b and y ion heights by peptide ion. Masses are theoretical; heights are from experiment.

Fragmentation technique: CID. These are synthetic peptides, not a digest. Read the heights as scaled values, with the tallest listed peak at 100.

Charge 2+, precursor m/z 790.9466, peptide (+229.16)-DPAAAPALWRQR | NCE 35
345.197	4.0 b1
463.770	1.0 y7++
618.852	100.0 y11++
655.361	1.0 b5
758.442	6.0 y5
926.532	1.0 y7
1236.696	4.0 y11

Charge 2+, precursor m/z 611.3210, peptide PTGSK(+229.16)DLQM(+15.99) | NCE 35
199.108	2.0 b2
256.129	2.0 b3
294.112	9.0 y2
343.161	5.0 b4
350.713	7.0 b5++
407.196	12.0 y3
408.227	13.0 b6++
440.244	3.0 y5++
464.769	16.0 b7++
483.760	5.0 y6++
512.271	37.0 y7++
522.223	11.0 y4
528.798	100.0 b8++
562.795	21.0 y8++
700.419	17.0 b5
815.446	44.0 b6
879.481	5.0 y5
928.530	43.0 b7
966.513	4.0 y6
1023.534	7.0 y7
1056.589	22.0 b8
1124.582	2.0 y8

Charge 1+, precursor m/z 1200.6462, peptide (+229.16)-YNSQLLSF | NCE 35
393.234	3.0 b1
479.286	1.0 y4
507.276	7.0 b2
594.308	8.0 b3
694.377	7.0 y6
722.367	44.0 b4
835.451	76.0 b5
948.535	100.0 b6
1035.567	57.0 b7

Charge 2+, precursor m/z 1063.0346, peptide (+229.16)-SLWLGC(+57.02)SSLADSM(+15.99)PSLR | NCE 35
430.286	12.5 b2
472.288	12.5 y4
616.366	37.5 b3
706.355	62.5 y6
729.450	25.0 b4
786.471	12.5 b5
1033.534	12.5 b7
1304.687	12.5 b10
1396.620	37.5 y13
1419.714	100.0 b11
1509.704	12.5 y14

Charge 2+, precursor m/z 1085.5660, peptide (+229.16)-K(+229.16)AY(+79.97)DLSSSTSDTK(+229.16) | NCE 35
376.276	10.0 y1
477.323	79.0 y2
587.428	29.0 b1
592.350	6.0 y3
652.339	1.0 b7++
658.465	7.0 b2
679.382	7.0 y4
746.378	2.0 b9++
780.430	10.0 y5
847.408	6.0 b11++
867.462	20.0 y6
897.932	2.0 b12++
901.495	5.0 b3
954.494	10.0 y7
1016.522	100.0 b4
1041.526	37.0 y8
1129.606	14.0 b5
1154.610	68.0 y9
1216.638	6.0 b6
1269.637	6.0 y10
1303.670	2.0 b7
1390.702	2.0 b8
1512.667	5.0 y11
1578.782	2.0 b10
1583.704	15.0 y12
1693.809	70.0 b11
1794.856	1.0 b12

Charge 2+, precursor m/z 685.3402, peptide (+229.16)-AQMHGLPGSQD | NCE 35
262.103	1.0 y2
301.207	2.0 b1
349.135	2.0 y3
377.697	4.0 b5++
429.266	2.0 b2
434.239	8.0 b6++
482.765	1.0 b7++
503.210	91.0 y5
511.276	4.0 b8++
554.792	5.0 b9++
560.306	5.0 b3
616.294	4.0 y6
618.821	9.0 b10++
673.315	3.0 y7
697.365	10.0 b4
754.387	9.0 b5
810.374	2.0 y8
867.471	100.0 b6
1021.545	1.0 b8
1108.577	1.0 b9

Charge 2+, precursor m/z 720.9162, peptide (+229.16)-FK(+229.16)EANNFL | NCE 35
377.239	5.0 b1
467.792	10.0 b4++
524.813	24.0 b5++
581.835	100.0 b6++
655.369	82.0 b7++
707.336	1.0 y6
734.497	4.0 b2
863.539	7.0 b3
934.576	6.0 b4
1048.619	7.0 b5
1064.594	8.0 y7
1162.662	4.0 b6

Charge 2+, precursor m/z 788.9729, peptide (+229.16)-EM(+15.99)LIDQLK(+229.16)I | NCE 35
359.213	16.7 b1
489.360	16.7 y2
723.426	83.3 b8++
730.502	100.0 y4
732.416	66.7 b4
845.529	33.3 y5
847.443	66.7 b5